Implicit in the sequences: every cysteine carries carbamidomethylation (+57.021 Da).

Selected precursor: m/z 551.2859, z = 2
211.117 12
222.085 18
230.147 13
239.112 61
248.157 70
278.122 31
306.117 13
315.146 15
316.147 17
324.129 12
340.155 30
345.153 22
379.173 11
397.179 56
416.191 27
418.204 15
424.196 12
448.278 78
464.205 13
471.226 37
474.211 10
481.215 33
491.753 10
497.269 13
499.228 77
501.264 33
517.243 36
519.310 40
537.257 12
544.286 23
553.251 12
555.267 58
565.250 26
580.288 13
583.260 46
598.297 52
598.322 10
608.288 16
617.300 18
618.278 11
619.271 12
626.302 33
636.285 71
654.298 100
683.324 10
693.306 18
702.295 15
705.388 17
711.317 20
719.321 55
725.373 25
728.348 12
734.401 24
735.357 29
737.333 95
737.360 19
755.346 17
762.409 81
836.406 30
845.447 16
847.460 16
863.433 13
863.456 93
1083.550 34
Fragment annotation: 248.157 [y2], 448.278 [y4], 519.310 [y5], 705.388 [y6], 762.409 [y7], 863.456 [y8], 239.112 [b2], 340.155 [b3], 397.179 [b4], 583.260 [b5], 654.298 [b6], 755.346 [b7], 230.147 [y2-H2O], 845.447 [y8-H2O], 491.753 [y9-H2O^2], 379.173 [b4-H2O], 565.250 [b5-H2O], 636.285 [b6-H2O], 737.333 [b7-H2O], 836.406 [b8-H2O], 211.117 [a2], 555.267 [a5], 626.302 [a6], 345.153 [int TGW], 416.191 [int TGWA]
Candidate: THTGWATVTK
P(correct): 99%
Mods: none
Intensity explained: 56%
Bonds covered: 7 of 9
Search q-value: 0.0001
Protein: trypsin (CFI, A0A673W3Y2)
Residues: 656-665
Stretches of unproven order: T1-H2, T9-K10

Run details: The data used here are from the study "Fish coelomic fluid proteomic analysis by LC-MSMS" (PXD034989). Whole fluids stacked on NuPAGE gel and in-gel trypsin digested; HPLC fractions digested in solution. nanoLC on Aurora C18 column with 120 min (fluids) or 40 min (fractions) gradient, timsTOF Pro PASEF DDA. Enzyme used for proteolysis: trypsin. Spectra were acquired on timsTOF Pro.